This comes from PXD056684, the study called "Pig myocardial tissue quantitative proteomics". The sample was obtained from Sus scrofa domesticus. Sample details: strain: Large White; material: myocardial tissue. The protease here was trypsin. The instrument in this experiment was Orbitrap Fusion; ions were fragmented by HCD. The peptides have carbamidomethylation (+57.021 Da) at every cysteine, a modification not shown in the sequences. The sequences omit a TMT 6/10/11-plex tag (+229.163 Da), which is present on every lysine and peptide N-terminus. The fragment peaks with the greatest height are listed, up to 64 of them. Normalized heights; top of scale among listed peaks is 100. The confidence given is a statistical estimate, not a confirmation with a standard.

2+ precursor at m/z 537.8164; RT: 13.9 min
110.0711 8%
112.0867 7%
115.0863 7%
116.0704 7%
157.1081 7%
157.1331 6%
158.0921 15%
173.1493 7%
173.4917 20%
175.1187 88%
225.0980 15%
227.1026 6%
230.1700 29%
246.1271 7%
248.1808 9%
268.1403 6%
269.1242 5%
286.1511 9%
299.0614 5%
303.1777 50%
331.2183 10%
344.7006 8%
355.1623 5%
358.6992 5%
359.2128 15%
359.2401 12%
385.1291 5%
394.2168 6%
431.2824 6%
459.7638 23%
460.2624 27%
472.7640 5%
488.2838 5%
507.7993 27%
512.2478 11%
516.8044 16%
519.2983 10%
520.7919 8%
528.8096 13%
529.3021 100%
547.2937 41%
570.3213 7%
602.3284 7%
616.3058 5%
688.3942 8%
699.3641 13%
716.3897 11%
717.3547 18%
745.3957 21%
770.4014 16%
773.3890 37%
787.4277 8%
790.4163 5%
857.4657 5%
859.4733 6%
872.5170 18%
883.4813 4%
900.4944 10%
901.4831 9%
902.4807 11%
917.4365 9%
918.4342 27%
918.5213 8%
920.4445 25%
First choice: SRNEALR
Assignment confidence: 0.50
Competing matches: SRNEAIR (confidence 0.50)
I/L variants: identical fragment masses.
What each peak is under the best match: 529.3021 parent-17^2; 175.1187 y(1); 230.1700 whole tag; 770.4014 b(5)-17; 158.0921 y(1)-17; 528.8096 parent-18^2; 699.3641 b(4)-17; 359.2401 y(3); 716.3897 b(4); 688.3942 a(4); 787.4277 b(5); 570.3213 b(3)-17; 112.0867 imm. R-17; 157.1081 y(1)-18; 602.3284 y(5); 394.2168 b(5)^2; 358.6992 b(4)^2; 488.2838 y(4); 883.4813 b(6)-17